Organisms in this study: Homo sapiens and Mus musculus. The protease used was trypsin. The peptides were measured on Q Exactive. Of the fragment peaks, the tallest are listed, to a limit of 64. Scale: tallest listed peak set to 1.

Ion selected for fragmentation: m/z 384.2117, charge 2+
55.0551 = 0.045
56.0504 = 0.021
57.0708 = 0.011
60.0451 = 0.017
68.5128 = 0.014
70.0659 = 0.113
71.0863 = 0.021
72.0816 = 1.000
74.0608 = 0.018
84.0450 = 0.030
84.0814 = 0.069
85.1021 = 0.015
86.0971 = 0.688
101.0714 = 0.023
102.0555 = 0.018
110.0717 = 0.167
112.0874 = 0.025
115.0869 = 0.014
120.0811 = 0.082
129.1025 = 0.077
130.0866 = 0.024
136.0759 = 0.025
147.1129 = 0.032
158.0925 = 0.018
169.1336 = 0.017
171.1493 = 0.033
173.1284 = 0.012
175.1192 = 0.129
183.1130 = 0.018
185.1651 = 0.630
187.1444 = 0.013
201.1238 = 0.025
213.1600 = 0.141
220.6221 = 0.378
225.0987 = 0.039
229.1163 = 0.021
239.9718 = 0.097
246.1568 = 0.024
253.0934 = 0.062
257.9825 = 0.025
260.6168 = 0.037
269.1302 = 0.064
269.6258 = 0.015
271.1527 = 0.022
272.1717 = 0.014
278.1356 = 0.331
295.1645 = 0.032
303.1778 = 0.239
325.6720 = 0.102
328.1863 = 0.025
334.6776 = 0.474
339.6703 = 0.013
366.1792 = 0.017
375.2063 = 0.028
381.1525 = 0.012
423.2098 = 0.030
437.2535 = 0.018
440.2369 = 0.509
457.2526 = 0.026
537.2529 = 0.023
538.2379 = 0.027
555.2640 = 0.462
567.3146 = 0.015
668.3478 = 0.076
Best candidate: VIDHGAR (prob. 0.75)
Ions assigned:
m/z 72.0816: imm(V)
m/z 86.0971: imm(L/I)
m/z 110.0717: imm(H)
m/z 112.0874: imm(R-17)
m/z 158.0925: y1-17
m/z 175.1192: y1
m/z 185.1651: a2
m/z 201.1238: internal-ID-28
m/z 213.1600: b2
m/z 220.6221: y4(2+)
m/z 225.0987: internal-DH-28
m/z 229.1163: internal-ID
m/z 246.1568: y2
m/z 253.0934: internal-DH
m/z 269.1302: y5-18(2+)
m/z 269.6258: y5-17(2+)
m/z 278.1356: y5(2+)
m/z 303.1778: y3
m/z 325.6720: y6-18(2+)
m/z 328.1863: b3
m/z 334.6776: y6(2+)
m/z 366.1792: internal-IDH
m/z 375.2063: precursor-18(2+)
m/z 381.1525: internal-DHGA
m/z 423.2098: y4-17
m/z 440.2369: y4
m/z 537.2529: y5-18
m/z 538.2379: y5-17
m/z 555.2640: y5
m/z 668.3478: y6